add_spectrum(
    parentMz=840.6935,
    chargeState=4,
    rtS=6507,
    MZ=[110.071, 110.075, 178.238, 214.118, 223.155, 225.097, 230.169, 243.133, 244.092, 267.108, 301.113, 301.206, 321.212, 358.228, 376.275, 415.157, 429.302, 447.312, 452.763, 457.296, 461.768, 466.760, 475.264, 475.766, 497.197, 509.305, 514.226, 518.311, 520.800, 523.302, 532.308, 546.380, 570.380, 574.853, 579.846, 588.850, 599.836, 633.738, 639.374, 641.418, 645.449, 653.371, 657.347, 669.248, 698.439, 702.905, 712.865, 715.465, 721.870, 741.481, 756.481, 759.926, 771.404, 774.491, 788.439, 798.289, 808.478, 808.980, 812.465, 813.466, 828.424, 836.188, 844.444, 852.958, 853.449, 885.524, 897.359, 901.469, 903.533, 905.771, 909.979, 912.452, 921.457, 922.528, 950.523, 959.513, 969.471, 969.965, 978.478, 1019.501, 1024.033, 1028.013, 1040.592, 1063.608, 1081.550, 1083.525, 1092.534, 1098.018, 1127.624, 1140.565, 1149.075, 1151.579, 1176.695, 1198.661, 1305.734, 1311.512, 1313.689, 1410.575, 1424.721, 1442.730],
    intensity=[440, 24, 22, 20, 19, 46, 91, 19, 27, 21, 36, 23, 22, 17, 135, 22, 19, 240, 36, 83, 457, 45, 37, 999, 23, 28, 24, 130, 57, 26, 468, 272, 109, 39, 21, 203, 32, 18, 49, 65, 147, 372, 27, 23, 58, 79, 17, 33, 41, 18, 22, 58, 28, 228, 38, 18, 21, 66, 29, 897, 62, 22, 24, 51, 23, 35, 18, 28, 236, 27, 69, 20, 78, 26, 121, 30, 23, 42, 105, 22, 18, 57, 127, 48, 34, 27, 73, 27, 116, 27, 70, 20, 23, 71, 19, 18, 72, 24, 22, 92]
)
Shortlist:
- [TMT6plex]-AGVLAGDHLIEVNGENVEDASHEEVVAK[TMT6plex] (0.99)
Elemental formula: C139[13C]8H237N37[15N]2O50
Monoisotopic mass: 3358.7411 Da
Bond coverage: 27 of 27
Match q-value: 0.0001
Source protein: PDZ domain-containing protein (PDZK1, A0ABI7ZKX1)
Taxon: Felis catus
Precursor neutral mass: 3358.745 Da
Order not fixed by the main ion series: none
Fragment assignments: 110.071 is immonium H; 214.118 is int VN; 225.097 is int SH; 230.169 is intact tag; 243.133 is int IE; 244.092 is int EN; 267.108 is int HE; 301.113 is int NGE; 301.206 is b1; 358.228 is b2; 376.275 is y1; 415.157 is int NGEN; 429.302 is a3; 447.312 is y2; 457.296 is b3; 466.760 is b8-18(2+); 475.766 is b8(2+); 520.800 is y7(2+); 523.302 is b9-18(2+); 532.308 is b9(2+); 546.380 is y3; 570.380 is b4; 579.846 is b10-18(2+); 588.850 is b10(2+); 599.836 is y9(2+); 641.418 is b5; 645.449 is y4; 653.371 is b11(2+); 657.347 is y10(2+); 698.439 is b6; 702.905 is b12(2+); 712.865 is y11-18(2+); 721.870 is y11(2+); 756.481 is y5-18; 759.926 is b13(2+); 771.404 is y12(2+); 774.491 is y5; 788.439 is b14(2+); 813.466 is b7; 828.424 is y13(2+); 836.188 is parent-18(4+); 844.444 is b15-17(2+); 852.958 is b15(2+); 885.524 is y6-18; 901.469 is b16-17(2+); 903.533 is y6; 905.771 is b24(3+); 909.979 is b16(2+); 912.452 is y15-18(2+); 921.457 is y15(2+); 922.528 is a8; 950.523 is b8; 959.513 is b17(2+); 969.471 is y16-18(2+); 969.965 is y16-17(2+); 978.478 is y16(2+); 1019.501 is y17-17(2+); 1024.033 is b18(2+); 1028.013 is y17(2+); 1040.592 is y7; 1063.608 is b9; 1081.550 is b19(2+); 1083.525 is y18-18(2+); 1092.534 is y18(2+); 1127.624 is y8; 1140.565 is y19-17(2+); 1149.075 is y19(2+); 1151.579 is b21-18(2+); 1176.695 is b10; 1198.661 is y9; 1305.734 is b11; 1313.689 is y10; 1424.721 is y11-18; 1442.730 is y11

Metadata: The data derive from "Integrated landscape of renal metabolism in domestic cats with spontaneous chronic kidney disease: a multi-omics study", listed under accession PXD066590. The sample was obtained from Felis catus. Experimental condition: material: kidney medulla. Proteolysis was carried out with trypsin. Run on Orbitrap Fusion Lumos.